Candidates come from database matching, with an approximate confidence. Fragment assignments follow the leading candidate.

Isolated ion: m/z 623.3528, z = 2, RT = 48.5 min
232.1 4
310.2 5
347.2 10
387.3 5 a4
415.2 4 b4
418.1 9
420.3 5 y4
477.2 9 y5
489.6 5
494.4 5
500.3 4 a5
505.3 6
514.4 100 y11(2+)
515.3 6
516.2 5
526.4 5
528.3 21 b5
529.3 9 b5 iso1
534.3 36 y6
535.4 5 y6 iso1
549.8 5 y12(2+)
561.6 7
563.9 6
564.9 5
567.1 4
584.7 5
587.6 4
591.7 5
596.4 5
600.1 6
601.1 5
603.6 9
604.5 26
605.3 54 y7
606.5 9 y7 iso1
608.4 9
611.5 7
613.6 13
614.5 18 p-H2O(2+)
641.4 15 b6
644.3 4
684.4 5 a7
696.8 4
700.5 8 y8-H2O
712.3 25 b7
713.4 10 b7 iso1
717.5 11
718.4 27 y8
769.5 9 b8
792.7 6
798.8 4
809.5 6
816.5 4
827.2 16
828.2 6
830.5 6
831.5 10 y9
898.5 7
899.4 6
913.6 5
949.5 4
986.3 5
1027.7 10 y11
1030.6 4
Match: FAPVILAGGSGTR (almost certain, 99%)
Mods: none
Monoisotopic mass: 1244.6877 Da
Precursor mass error: +2.7 ppm
Explained intensity: 59%
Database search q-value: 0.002
From protein: mannose-1-phosphate guanylyltransferase (HDF16_000587, A0A7W7Z9X2)
Position in protein: 12-24

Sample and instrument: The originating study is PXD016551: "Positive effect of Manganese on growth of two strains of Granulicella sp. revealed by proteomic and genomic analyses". Sample origin: Granulicella sp. Experimental condition: strain: WH15; genome: CP042596; material: cells (cytosolic protein extract); time: day 4 of growth; medium: PSYL5 medium. Proteins were subjected to digestion with trypsin. MS2 spectra: CID, acquired on LTQ Orbitrap Velos. MS2 resolution: low (0.5 m/z tolerance).